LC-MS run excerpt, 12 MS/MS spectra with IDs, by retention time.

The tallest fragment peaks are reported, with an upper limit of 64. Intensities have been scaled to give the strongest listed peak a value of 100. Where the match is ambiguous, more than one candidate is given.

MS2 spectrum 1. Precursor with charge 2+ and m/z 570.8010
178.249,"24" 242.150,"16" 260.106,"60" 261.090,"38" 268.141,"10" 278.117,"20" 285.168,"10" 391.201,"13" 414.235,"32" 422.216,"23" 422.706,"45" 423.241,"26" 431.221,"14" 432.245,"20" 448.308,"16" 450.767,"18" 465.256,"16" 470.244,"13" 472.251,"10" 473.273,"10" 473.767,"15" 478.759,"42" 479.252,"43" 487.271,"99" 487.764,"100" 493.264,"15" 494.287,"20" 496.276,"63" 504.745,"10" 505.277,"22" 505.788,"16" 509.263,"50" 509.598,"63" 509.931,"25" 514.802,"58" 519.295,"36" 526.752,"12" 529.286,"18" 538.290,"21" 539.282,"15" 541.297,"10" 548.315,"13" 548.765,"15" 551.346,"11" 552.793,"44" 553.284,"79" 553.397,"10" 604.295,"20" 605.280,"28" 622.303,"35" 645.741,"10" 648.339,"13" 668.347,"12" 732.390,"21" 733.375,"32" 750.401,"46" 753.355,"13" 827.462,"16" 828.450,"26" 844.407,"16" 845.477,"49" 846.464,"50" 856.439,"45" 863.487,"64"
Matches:
1) QRHAEKIQM	confident
Modified residues: none
Chemical formula: C47H81N17O14S
Share of listed intensity explained: 50%
Bond coverage: 6 of 8
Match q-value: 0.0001
Observed mass: 1139.587 Da
Explained peaks:
int. IQ	242.15
y(2)-H2O	260.11
y(2)-NH3	261.09
b(2)-NH3	268.14
y(2)	278.12
b(2)	285.17
y(3)	391.20
b(7)-H2O++	423.24
b(7)++	432.25
b(8)-H2O++	487.27
b(8)-NH3++	487.76
b(4)	493.26
b(8)++	496.28
y(4)	519.30
b(5)-H2O	604.30
b(5)-NH3	605.28
b(5)	622.30
y(5)	648.34
b(6)-H2O	732.39
b(6)-NH3	733.38
b(6)	750.40
b(7)-H2O	845.48
b(7)-NH3	846.46
y(7)	856.44
b(7)	863.49

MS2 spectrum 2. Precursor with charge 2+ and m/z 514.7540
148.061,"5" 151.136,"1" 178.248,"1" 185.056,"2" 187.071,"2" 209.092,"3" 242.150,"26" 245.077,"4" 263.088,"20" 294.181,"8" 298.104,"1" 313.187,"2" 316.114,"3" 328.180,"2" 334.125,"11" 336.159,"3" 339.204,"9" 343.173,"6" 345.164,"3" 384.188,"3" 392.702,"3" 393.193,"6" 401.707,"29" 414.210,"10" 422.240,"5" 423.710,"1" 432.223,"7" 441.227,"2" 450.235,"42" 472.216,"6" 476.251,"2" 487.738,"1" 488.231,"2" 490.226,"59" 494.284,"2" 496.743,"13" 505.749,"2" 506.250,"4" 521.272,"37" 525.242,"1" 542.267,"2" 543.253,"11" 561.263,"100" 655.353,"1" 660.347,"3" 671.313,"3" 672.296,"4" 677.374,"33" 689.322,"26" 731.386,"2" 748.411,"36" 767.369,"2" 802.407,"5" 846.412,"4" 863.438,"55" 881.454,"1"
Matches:
1) EPLQARADE	confident
Modified residues: none
Chemical formula: C42H69N13O17
Share of listed intensity explained: 90%
Bond coverage: 8 of 8
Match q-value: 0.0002
Observed mass: 1027.493 Da
Explained peaks:
y(1)	148.06
int. AD	187.07
b(2)-H2O	209.09
int. LQ	242.15
y(2)-H2O	245.08
y(2)	263.09
int. LQA	313.19
y(3)-H2O	316.11
y(3)	334.13
y(6)-H2O++	336.16
int. PLQ	339.20
int. RAD	343.17
y(6)++	345.16
y(7)-H2O++	392.70
y(7)-NH3++	393.19
y(7)++	401.71
int. ARAD	414.21
b(8)-H2O++	432.22
b(8)++	441.23
y(8)++	450.24
y(4)-H2O	472.22
y(4)	490.23
precursor-H2O++	505.75
b(5)-H2O	521.27
y(5)-H2O	543.25
y(5)	561.26
y(6)-H2O	671.31
y(6)-NH3	672.30
b(6)-H2O	677.37
y(6)	689.32
b(7)-H2O	748.41
y(7)	802.41
b(8)-H2O	863.44
b(8)	881.45

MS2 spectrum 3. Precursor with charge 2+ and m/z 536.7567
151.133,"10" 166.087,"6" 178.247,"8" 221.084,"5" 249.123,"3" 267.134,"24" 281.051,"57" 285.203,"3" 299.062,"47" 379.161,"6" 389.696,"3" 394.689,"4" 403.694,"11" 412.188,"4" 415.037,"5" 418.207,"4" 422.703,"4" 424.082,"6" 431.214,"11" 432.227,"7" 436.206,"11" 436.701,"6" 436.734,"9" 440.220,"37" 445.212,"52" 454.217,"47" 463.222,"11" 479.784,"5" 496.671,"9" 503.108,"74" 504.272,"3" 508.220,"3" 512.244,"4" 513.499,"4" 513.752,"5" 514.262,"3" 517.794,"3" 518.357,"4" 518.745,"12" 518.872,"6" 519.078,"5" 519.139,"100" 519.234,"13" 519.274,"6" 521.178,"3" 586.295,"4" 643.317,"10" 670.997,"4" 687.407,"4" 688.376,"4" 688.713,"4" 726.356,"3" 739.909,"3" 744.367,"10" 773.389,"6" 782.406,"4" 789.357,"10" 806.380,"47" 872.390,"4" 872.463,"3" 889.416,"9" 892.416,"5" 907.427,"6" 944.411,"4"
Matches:
1) KREDGGYTF	confident
Modified residues: none
Chemical formula: C47H69N13O16
Share of listed intensity explained: 31%
Bond coverage: 6 of 8
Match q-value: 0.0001
Observed mass: 1071.499 Da
Explained peaks:
y(1)	166.09
y(2)-H2O	249.12
y(2)	267.13
b(2)	285.20
int. GGYT	379.16
b(7)-H2O++	394.69
b(7)++	403.69
y(3)-H2O	412.19
b(8)-H2O++	445.21
b(8)++	454.22
b(4)-NH3	512.24
b(5)	586.30
b(6)	643.32
b(7)-NH3	789.36
b(7)	806.38
b(8)-H2O	889.42
b(8)	907.43
y(8)	944.41

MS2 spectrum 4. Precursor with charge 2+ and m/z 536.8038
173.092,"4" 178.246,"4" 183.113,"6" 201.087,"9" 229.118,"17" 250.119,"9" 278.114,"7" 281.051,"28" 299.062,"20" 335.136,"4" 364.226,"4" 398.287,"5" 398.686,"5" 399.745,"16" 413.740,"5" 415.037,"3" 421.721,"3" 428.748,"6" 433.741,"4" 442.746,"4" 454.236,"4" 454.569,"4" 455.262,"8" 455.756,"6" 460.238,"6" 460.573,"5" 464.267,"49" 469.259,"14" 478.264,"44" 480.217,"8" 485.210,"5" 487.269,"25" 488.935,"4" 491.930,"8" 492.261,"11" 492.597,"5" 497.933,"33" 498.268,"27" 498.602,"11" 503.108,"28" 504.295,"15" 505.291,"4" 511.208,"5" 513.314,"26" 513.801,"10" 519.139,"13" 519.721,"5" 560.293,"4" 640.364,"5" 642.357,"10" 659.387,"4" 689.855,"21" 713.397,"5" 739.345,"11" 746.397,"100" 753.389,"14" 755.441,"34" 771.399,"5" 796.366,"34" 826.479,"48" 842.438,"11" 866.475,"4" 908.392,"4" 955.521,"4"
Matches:
1) RLKDEIAEV	confident
Modified residues: none
Chemical formula: C46H81N13O16
Share of listed intensity explained: 24%
Bond coverage: 6 of 8
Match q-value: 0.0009
Observed mass: 1071.593 Da
Explained peaks:
y(2)-H2O	229.12
b(3)	398.29
b(7)++	413.74
b(8)-H2O++	469.26
b(8)++	478.26
b(4)	513.31
y(5)	560.29
b(5)	642.36
b(6)	755.44
b(7)	826.48
b(8)	955.52

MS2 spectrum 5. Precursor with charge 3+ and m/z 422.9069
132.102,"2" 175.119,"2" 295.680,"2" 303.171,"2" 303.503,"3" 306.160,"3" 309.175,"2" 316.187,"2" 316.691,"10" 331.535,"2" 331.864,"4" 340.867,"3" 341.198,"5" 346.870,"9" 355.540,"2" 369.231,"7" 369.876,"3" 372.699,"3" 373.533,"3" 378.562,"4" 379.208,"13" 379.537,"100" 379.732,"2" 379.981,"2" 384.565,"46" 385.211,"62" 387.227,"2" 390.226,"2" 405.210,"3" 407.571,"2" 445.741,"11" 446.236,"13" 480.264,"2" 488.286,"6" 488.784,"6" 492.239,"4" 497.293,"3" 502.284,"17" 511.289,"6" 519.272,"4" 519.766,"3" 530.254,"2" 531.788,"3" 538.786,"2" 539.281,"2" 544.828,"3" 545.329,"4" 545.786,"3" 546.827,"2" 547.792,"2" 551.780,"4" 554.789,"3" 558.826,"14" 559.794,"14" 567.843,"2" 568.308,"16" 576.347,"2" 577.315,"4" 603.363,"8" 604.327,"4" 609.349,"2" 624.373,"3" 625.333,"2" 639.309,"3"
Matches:
1) RRYREFLNL	probable
Modified residues: none
Chemical formula: C57H91N19O14
Share of listed intensity explained: 20%
Bond coverage: 3 of 8
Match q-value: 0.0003
Observed mass: 1265.699 Da
Explained peaks:
y(1)	132.10
b(4)++	316.69
b(5)-NH3++	372.70
b(6)-H2O++	445.74
b(6)-NH3++	446.24
y(4)-H2O	488.29
b(7)-H2O++	502.28
b(7)++	511.29
b(8)-NH3++	559.79
b(8)++	568.31

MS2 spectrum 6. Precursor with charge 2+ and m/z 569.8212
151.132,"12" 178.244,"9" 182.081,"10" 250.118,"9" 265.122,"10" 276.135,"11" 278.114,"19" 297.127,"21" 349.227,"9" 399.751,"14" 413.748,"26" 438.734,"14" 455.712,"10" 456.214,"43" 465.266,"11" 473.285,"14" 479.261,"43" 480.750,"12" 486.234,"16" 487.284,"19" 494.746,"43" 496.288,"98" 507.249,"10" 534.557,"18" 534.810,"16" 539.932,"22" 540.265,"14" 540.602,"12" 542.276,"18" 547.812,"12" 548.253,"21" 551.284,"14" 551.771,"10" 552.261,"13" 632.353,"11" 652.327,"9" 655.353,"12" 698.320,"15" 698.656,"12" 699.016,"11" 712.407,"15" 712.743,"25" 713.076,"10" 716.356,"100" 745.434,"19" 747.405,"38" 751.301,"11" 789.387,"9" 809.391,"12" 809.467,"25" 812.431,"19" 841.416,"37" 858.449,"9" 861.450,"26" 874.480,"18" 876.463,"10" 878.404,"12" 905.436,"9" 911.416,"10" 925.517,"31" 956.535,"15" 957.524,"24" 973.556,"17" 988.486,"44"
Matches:
1) GRITIREFF	probable
Modified residues: none
Chemical formula: C53H83N15O13
Share of listed intensity explained: 13%
Bond coverage: 5 of 8
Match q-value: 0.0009
Observed mass: 1137.628 Da
Explained peaks:
b(6)++	349.23
b(7)++	413.75
b(8)++	487.28
b(7)-NH3	809.47
y(6)	812.43
y(7)	925.52
b(8)-NH3	956.54
b(8)	973.56

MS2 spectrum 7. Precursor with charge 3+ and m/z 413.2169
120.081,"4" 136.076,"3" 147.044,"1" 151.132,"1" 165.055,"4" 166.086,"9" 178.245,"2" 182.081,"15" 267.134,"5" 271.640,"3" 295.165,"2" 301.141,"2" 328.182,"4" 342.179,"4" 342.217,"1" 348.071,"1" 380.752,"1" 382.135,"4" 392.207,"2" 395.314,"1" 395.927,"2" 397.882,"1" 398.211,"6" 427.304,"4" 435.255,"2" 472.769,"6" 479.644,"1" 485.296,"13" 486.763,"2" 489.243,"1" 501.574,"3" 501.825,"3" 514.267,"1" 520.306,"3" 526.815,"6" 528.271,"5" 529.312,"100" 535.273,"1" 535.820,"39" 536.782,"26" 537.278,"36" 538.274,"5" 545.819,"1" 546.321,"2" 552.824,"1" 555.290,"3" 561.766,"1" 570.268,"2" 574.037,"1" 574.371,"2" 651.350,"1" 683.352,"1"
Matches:
1) SRYYLKFNF	probable
Modified residues: none
Chemical formula: C61H84N14O14
Share of listed intensity explained: 27%
Bond coverage: 3 of 8
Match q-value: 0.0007
Observed mass: 1236.629 Da
Explained peaks:
Imm-F	120.08
Imm-Y	136.08
y(1)	166.09
b(5)++	342.18
y(7)-NH3++	489.24
b(8)-NH3++	528.27
b(8)++	536.78
y(4)-H2O	537.28
y(4)	555.29
b(4)	570.27
y(5)-NH3	651.35
b(5)	683.35

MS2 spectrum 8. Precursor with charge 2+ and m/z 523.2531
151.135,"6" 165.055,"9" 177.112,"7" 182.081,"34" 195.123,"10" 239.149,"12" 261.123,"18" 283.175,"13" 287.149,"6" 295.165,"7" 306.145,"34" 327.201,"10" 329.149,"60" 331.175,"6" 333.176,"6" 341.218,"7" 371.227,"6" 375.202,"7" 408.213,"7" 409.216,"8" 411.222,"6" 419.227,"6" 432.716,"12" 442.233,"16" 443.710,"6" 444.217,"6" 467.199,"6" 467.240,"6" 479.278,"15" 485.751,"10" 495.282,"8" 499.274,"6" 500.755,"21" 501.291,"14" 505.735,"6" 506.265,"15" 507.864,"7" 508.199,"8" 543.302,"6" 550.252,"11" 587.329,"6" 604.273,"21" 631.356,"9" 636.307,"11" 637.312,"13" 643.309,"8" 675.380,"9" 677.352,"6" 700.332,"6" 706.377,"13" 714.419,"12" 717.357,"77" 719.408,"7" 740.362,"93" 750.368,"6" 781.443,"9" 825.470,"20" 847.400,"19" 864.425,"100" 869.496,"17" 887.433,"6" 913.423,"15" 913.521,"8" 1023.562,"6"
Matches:
1) SAFPSNIFY	confident
Modified residues: none
Chemical formula: C51H68N10O14
Share of listed intensity explained: 50%
Bond coverage: 6 of 8
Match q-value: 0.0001
Observed mass: 1044.492 Da
Explained peaks:
y(1)	182.08
b(3)	306.15
y(2)	329.15
int. NIF	375.20
y(3)	442.23
b(6)	604.27
y(5)	643.31
b(7)-NH3	700.33
b(7)	717.36
y(6)	740.36
b(8)-NH3	847.40
b(8)	864.43
y(7)	887.43

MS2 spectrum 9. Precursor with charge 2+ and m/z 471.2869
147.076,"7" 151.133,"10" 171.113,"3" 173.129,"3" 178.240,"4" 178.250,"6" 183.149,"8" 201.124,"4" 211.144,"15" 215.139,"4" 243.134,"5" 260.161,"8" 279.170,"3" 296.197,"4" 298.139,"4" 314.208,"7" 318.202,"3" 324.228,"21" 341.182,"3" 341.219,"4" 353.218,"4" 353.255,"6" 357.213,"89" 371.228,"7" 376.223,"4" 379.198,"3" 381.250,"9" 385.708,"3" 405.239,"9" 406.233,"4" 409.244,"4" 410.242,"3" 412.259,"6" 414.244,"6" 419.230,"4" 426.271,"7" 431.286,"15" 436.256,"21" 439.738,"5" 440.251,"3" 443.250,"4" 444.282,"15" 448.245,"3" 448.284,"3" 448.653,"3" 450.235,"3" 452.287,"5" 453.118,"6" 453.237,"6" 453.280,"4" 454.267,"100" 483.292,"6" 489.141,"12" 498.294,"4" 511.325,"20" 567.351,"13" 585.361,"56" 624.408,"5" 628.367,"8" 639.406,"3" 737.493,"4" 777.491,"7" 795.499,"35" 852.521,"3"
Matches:
1) SLLGTLPIGA	confident
Modified residues: none
Chemical formula: C43H76N10O13
Share of listed intensity explained: 62%
Bond coverage: 7 of 9
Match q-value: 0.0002
Observed mass: 940.559 Da
Explained peaks:
y(2)	147.08
int. LG	171.11
a(2)	173.13
int. LP-CO	183.15
b(2)	201.12
int. LP	211.14
int. TL	215.14
y(3)	260.16
b(3)-H2O	296.20
b(3)	314.21
int. LPI	324.23
b(4)-H2O	353.22
y(4)	357.21
b(4)	371.23
int. LPIG	381.25
b(5)-H2O	454.27
b(6)-H2O	567.35
b(6)	585.36
y(7)	628.37
b(8)-H2O	777.49
b(8)	795.50
b(9)	852.52

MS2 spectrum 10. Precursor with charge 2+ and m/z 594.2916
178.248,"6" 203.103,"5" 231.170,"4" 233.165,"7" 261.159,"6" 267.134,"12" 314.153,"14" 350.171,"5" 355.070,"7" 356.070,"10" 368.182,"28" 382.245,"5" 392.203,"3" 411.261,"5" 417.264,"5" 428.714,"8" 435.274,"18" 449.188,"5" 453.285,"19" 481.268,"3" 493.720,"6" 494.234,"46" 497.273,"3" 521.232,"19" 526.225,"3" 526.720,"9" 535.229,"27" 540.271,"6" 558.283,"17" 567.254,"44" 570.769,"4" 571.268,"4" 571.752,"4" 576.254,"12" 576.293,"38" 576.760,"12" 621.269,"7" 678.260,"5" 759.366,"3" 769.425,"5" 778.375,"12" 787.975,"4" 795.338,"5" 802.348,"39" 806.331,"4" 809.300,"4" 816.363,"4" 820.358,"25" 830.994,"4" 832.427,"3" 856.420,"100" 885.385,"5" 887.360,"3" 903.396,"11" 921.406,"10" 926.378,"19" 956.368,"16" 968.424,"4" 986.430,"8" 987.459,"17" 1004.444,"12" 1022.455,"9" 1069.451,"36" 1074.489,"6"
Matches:
1) ISMPDFDLHL	confident
Modified residues: none
Chemical formula: C54H82N12O16S
Share of listed intensity explained: 25%
Bond coverage: 6 of 9
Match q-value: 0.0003
Observed mass: 1186.569 Da
Explained peaks:
b(3)-H2O	314.15
y(3)	382.25
y(7)++	428.71
y(8)++	494.23
y(4)	497.27
y(6)	759.37
b(7)	806.33
y(7)	856.42
y(8)	987.46
y(9)	1074.49

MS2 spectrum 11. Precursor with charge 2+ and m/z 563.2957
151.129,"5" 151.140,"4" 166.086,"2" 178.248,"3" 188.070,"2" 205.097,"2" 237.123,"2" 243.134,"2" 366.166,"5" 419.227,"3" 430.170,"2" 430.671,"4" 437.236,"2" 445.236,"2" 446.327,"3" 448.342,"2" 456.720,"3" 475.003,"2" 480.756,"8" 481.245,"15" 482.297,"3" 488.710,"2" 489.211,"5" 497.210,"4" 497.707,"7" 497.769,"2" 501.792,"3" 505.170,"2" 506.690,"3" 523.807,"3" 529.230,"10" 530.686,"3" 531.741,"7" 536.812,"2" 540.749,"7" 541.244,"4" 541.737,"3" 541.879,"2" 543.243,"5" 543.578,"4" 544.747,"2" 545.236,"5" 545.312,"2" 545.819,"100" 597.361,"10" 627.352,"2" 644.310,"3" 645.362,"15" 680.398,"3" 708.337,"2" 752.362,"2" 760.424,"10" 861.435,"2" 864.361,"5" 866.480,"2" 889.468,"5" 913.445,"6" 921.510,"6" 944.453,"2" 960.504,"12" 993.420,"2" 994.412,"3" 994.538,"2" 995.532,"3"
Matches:
1) QELLIYEAF	confident
Modified residues: none
Chemical formula: C54H80N10O16
Share of listed intensity explained: 16%
Bond coverage: 4 of 8
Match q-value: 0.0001
Observed mass: 1124.577 Da
Explained peaks:
y(1)	166.09
y(2)	237.12
y(3)	366.17
y(4)	529.23
b(5)	597.36
b(6)	760.42
b(7)	889.47
b(8)	960.50

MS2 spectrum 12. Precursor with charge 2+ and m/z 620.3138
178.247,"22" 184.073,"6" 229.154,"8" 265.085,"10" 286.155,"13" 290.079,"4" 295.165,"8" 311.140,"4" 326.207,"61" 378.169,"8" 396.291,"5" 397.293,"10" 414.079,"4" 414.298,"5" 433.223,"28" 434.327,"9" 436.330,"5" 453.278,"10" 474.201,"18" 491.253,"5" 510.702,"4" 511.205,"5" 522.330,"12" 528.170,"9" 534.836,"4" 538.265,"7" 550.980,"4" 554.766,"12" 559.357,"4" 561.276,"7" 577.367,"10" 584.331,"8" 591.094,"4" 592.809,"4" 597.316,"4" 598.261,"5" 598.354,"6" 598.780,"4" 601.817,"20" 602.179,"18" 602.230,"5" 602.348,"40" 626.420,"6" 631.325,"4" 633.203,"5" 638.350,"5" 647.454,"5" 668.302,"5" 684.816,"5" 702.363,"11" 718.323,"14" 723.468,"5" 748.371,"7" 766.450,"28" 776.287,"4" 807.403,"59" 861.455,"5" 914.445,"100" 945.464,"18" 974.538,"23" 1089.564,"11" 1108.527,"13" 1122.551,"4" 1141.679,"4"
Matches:
1) VWFPTAGWYL	confident
Modified residues: none
Chemical formula: C65H82N12O13
Share of listed intensity explained: 21%
Bond coverage: 6 of 9
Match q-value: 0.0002
Observed mass: 1238.613 Da
Explained peaks:
b(2)	286.16
y(2)	295.17
b(3)	433.22
y(4)	538.27
b(5)	631.33
b(6)	702.36
y(7)	807.40
b(8)	945.46
b(9)	1108.53
y(9)-H2O	1122.55

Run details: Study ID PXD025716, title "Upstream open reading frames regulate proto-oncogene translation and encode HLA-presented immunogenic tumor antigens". This sample is of Homo sapiens origin. The sample: material: CD34-enriched hematopoietic progenitor cells from mobilized blood; clinical group: benign (no hematological malignancy); extract: HLA class I peptides (W6/32 immunoaffinity); method: nano-LC-MS/MS, Orbitrap Fusion Lumos, CID, positive. No protease was used to prepare these peptides. MS/MS fragmentation: CID.